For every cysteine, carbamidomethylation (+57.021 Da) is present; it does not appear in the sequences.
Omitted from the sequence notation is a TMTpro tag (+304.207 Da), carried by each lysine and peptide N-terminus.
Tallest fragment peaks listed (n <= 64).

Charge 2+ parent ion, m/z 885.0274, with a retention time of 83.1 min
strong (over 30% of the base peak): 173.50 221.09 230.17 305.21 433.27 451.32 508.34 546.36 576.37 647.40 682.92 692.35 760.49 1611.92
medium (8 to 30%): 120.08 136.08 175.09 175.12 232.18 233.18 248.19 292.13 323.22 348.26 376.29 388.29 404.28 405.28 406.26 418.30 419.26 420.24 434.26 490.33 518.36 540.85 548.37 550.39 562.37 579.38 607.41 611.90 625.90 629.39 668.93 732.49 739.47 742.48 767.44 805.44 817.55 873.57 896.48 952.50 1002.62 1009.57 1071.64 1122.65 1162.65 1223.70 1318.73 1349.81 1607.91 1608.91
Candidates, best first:
- QITLLECVGK [99%]
Chemical formula: C66[13C]14H139N15[15N]4O22S | Theoretical neutral mass: 1768.0414 Da | Mass error: -0.6 ppm | Explained intensity: 40% | Backbone bonds with an ion: 9 of 9 | From protein: Activin receptor type-1 (Acvr1, P80201) | Residues: 207-216 | Neutral mass: 1768.040 Da | Order taken from the database: none
Assigned peaks:
m/z 451.32: y1+
m/z 508.34: y2+
m/z 607.41: y3+
m/z 767.44: y4+
m/z 896.48: y5+
m/z 1009.57: y6+
m/z 1122.65: y7+
m/z 1223.70: y8+
m/z 433.27: b1+
m/z 546.36: b2+
m/z 647.40: b3+
m/z 760.49: b4+
m/z 873.57: b5+
m/z 1002.62: b6+
m/z 1162.65: b7+
m/z 1318.73: b9+
m/z 629.39: b3-H2O+
m/z 742.48: b4-H2O+
m/z 405.28: a1+
m/z 518.36: a2+
m/z 732.49: a4+
m/z 305.21: whole tag
Probable co-eluting peptide: NASDLFPAVVK (2+), giving y2+ 550.39, b4+ 692.35, b5+ 805.44, y5+ 817.55, b6+ 952.50

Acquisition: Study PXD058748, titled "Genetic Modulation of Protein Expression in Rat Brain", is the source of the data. The analysed material came from Rattus norvegicus. Sample details: material: whole brain. Enzyme used for proteolysis: trypsin. Instrument: Orbitrap Fusion, HCD.